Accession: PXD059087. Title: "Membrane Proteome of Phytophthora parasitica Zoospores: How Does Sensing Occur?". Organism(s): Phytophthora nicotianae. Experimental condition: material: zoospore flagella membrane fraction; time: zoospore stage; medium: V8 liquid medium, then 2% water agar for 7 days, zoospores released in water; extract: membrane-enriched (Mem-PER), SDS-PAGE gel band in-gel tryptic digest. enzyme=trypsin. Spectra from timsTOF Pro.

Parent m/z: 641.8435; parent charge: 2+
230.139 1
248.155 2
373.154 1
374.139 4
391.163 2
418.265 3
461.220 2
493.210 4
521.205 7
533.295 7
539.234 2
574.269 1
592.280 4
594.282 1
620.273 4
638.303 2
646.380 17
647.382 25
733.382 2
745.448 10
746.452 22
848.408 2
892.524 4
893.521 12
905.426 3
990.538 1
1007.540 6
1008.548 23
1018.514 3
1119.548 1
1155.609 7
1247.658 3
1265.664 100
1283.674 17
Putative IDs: {"QFDFVIDGITK": 0.99}
PTMs: none | Elemental formula: C60H91N13O18 | Calculated mass: 1281.6605 Da | Error: +9.3 ppm | Matched intensity: 22% | Bonds covered: 6 of 10 | Precursor neutral mass: 1281.672 Da | Residues the ladder does not order: Q1-F2, G8-K11
Peaks accounted for: 418.265 [y4], 533.295 [y5], 646.380 [y6], 745.448 [y7], 892.524 [y8], 1007.540 [y9], 391.163 [b3], 373.154 [b3-H2O], 374.139 [b3-NH3], 521.205 [b4-NH3], 620.273 [b5-NH3], 1119.548 [b10-NH3]